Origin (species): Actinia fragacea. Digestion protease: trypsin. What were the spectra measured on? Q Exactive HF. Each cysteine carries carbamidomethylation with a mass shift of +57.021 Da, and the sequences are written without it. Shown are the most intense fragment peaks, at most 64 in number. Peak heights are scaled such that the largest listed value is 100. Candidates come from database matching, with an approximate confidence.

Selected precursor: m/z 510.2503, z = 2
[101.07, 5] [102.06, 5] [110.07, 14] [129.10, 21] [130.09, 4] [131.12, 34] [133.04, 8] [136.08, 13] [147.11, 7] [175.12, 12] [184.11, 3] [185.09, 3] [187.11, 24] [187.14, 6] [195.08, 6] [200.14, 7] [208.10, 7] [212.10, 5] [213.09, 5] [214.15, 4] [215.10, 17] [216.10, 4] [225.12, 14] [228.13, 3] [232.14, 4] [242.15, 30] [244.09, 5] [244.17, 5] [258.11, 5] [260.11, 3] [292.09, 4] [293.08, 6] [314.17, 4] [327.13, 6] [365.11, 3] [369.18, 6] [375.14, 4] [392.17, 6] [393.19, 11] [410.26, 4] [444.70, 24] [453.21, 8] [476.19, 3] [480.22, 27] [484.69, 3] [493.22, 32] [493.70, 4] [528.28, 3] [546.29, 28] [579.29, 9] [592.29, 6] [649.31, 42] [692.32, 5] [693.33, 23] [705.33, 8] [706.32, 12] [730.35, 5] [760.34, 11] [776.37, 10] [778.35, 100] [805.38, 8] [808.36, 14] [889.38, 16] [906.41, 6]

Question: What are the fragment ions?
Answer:
175.12 → y1 +R
232.14 → y2 +G
392.17 → y3 +C
493.22 → y4 +T
592.29 → y5 +V
649.31 → y6 +G
778.35 → y7 +E
906.41 → y8 +Q
242.15 → b2 +LQ
375.14 → y3-NH3
476.19 → y4-NH3
760.34 → y7-H2O
889.38 → y8-NH3
444.70 → y8-H2O²⁺
225.12 → b2-NH3
214.15 → a2
258.11 → int(QE)
101.07 → imm. Q
102.06 → imm. E
133.04 → imm. C(cam)

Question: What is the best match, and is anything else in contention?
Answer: LQEGVTCGR
Confidence in the match: 99%